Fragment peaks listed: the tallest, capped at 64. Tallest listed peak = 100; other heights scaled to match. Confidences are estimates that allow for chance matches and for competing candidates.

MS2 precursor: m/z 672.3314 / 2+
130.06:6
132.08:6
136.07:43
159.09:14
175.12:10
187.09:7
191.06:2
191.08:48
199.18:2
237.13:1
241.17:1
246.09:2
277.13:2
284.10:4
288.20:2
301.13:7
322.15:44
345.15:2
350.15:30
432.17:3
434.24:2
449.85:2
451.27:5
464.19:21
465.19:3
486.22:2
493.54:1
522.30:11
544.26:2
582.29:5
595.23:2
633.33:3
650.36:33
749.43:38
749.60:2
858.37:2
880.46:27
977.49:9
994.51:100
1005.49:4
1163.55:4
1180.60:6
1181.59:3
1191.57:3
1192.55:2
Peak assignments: 136.07 = imm. Y, 159.09 = imm. W, 175.12 = y(1), 246.09 = int NM, 288.20 = y(2), 301.13 = int WN, 322.15 = a(2), 345.15 = int NMV, 350.15 = b(2), 432.17 = int WNM, 451.27 = y(3), 464.19 = b(3), 522.30 = y(4), 582.29 = y(9)-NH3 2+, 595.23 = b(4), 633.33 = y(5)-NH3, 650.36 = y(5), 749.43 = y(6), 880.46 = y(7), 977.49 = y(8)-NH3, 994.51 = y(8), 1163.55 = y(9)-NH3
Peptide call: YWNMVQAYLR
Estimated confidence: almost certain, 99%
Chemical formula: C63H90N16O15S; Mass error: -0.7 ppm; Backbone bonds with an ion: 8 of 9; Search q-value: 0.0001; Source protein: Vitellogenin-6 (vit-6, P18948); Location: 1243-1252; Protein's organism: Caenorhabditis elegans

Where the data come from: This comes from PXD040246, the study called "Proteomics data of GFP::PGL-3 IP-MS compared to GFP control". organism=Caenorhabditis elegans. Digestion enzyme: trypsin. The fragmentation method was HCD, and the measurements were made on Orbitrap Exploris 480.